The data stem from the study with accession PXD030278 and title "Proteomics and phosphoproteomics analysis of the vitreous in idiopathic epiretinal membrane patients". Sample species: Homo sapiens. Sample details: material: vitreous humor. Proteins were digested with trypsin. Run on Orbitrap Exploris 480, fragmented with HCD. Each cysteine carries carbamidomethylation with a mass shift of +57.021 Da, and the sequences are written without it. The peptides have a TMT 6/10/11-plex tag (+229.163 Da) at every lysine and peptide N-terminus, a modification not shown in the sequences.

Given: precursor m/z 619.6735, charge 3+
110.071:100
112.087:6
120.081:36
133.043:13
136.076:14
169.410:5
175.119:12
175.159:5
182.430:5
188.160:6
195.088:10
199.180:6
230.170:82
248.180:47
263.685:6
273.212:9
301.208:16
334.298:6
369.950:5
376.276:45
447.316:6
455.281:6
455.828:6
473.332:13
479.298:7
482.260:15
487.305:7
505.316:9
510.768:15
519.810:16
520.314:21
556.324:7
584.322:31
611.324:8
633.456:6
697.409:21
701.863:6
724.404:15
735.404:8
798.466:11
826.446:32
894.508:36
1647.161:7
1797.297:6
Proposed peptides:
* APGELEHGLITFSTR | 0.99
Mods: only the fixed ones; Monoisotopic mass: 1855.9995 Da; From protein: Mannan-binding lectin serine protease 1 (MASP1, P48740); Location: 369-383; Species: Homo sapiens; Residues whose order the peaks leave open: P2-G3, T11-T14
Assigned peaks:
H immonium 110.07
whole tag 230.17
y8 894.51
F immonium 120.08
b6 826.45
b4 584.32
b5 697.41
b1 301.21
b7++ 482.26
b8++ 510.77
y6 724.40
y1 175.12
internal-HG 195.09
a1 273.21
y5 611.32
y12++ 701.86
R-NH3 immonium 112.09
b3 455.28